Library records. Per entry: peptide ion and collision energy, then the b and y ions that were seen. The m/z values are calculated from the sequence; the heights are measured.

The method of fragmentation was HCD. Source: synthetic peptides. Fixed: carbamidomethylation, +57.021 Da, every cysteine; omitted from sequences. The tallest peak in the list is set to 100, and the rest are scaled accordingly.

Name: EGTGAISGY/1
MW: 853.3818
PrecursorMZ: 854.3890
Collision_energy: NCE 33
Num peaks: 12
182.081 24 y1
187.071 6 b2
239.103 20 y2
288.119 6 b3
326.135 35 y3
345.140 12 b4
416.178 100 b5
439.219 18 y4
529.262 16 b6
616.294 4 b7
668.325 4 y7
673.315 4 b8

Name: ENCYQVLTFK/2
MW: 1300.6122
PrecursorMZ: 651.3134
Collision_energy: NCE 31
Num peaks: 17
147.113 35 y1
244.093 18 b2
294.181 54 y2
395.229 100 y3
404.123 16 b3
449.755 1 y7 2+
508.313 80 y4
529.771 17 y8 2+
567.187 2 b4
586.792 2 y9 2+
607.381 71 y5
695.245 3 b5
735.440 71 y6
794.314 2 b6
898.503 69 y7
1058.534 40 y8
1172.577 2 y9

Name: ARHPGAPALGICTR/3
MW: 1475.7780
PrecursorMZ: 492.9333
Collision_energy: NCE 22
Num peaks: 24
260.143 7 b5 2+
295.662 36 b6 2+
303.655 7 y5 2+
344.188 14 b7 2+
360.197 14 y6 2+
365.204 25 b3
379.706 75 b8 2+
436.197 14 y3
436.248 71 b9 2+
444.242 100 y8 2+
464.759 21 b10 2+
479.761 7 y9 2+
519.279 7 b5
521.301 7 b11 2+
549.281 14 y4
556.798 29 y11 2+
590.316 82 b6
606.303 100 y5
719.387 36 y6
758.406 21 b8
790.424 14 y7
871.490 4 b9
887.477 21 y8
928.511 4 b10

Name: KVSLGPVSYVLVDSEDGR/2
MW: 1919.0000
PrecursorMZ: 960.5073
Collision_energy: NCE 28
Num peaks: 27
175.119 11 y1
228.171 11 b2
232.140 75 y2
315.203 27 b3
428.287 31 b4
485.308 31 b5
563.242 77 y5
678.269 36 y6
681.429 14 b7
777.337 14 y7
803.410 10 y15 2+
846.926 12 y16 2+
890.421 56 y8
896.460 36 y17 2+
931.525 13 b9
989.490 41 y9
1030.593 10 b10
1143.677 12 b11
1152.553 48 y10
1239.585 47 y11
1242.746 10 b12
1357.773 27 b13
1435.706 100 y13
1492.728 91 y14
1605.812 12 y15
1688.874 9 b16
1692.844 12 y16

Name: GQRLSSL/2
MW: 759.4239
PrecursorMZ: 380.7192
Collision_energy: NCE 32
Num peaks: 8
132.102 100 y1
186.087 13 b2
219.134 69 y2
342.188 51 b3
455.272 23 b4
542.305 38 b5
575.351 40 y5
629.337 48 b6

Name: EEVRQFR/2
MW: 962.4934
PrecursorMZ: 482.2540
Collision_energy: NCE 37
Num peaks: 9
175.119 100 y1
259.092 10 b2
322.187 12 y2
353.211 49 y5 2+
417.733 7 y6 2+
450.246 29 y3
514.262 8 b4
642.321 6 b5
789.389 9 b6

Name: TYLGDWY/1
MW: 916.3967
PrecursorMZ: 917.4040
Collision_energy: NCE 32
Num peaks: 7
265.118 100 b2
368.160 32 y2
378.202 19 b3
435.224 7 b4
550.251 13 b5
653.293 6 y5
736.330 4 b6

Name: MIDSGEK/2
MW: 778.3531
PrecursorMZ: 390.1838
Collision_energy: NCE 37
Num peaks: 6
147.113 100 y1
276.155 23 y2
333.177 40 y3
420.209 99 y4
535.236 73 y5
648.320 31 y6

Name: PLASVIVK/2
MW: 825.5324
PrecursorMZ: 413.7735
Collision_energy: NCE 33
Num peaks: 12
147.113 52 y1
211.144 45 b2
246.181 57 y2
282.181 30 b3
359.265 32 y3
369.213 22 b4
458.334 8 y4
468.282 34 b5
545.366 20 y5
581.366 11 b6
616.403 100 y6
729.487 66 y7

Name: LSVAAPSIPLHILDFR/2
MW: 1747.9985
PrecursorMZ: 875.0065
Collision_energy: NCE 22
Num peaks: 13
322.187 41 y2
371.229 14 b4
442.266 27 b5
550.298 5 y4
654.377 55 y11 2+
689.896 18 y12 2+
725.414 18 y13 2+
774.948 9 y14 2+
818.464 9 y15 2+
1010.578 45 y8
1307.747 100 y11
1378.784 9 y12
1427.826 27 b14

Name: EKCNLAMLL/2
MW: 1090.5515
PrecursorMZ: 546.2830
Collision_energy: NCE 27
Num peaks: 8
132.102 38 y1
245.186 72 y2
358.673 12 b6 2+
376.226 11 y3
424.194 7 b7 2+
716.340 21 b6
847.380 100 b7
960.464 23 b8